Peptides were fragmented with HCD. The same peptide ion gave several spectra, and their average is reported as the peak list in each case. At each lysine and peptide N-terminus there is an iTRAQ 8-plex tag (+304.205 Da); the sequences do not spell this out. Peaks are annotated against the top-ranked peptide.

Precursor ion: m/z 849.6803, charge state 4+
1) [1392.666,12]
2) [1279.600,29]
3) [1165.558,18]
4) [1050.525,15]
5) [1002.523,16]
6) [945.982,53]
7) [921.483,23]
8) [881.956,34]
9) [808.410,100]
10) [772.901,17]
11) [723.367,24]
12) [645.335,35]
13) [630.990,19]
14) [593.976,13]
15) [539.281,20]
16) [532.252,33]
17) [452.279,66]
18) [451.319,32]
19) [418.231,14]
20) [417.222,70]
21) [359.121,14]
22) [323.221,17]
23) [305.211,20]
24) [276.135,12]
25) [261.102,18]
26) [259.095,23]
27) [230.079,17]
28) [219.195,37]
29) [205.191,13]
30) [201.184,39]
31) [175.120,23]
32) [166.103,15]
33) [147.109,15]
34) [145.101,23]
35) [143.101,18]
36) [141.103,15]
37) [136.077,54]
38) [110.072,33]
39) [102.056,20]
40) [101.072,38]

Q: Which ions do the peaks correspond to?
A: 101.072 Q immonium, 102.056 E immonium, 110.072 H immonium, 136.077 Y immonium, 175.120 y1+, 230.079 internal-ND, 276.135 internal-FQ, 305.211 intact tag, 359.121 internal-NDE, 417.222 y4+, 418.231 y4+ 13C, 452.279 b1+, 532.252 y5+, 539.281 b11+++, 630.990 b13+++, 645.335 y6+, 723.367 b9++, 772.901 b10++, 808.410 y7+, 881.956 b12++, 921.483 y8+, 945.982 b13++, 1002.523 b14++, 1050.525 y9+, 1165.558 y10+, 1279.600 y11+, 1392.666 y12+

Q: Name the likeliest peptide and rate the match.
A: FPLHEMRDDVAFQIINDELYLDGNAR - high

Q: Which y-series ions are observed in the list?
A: y1, y4, y5, y6, y7, y8, y9, y10, y11 and y12.

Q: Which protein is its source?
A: Glutamate decarboxylase alpha (gadA, P69908), residues 32 to 57 (shared; other genes: 1).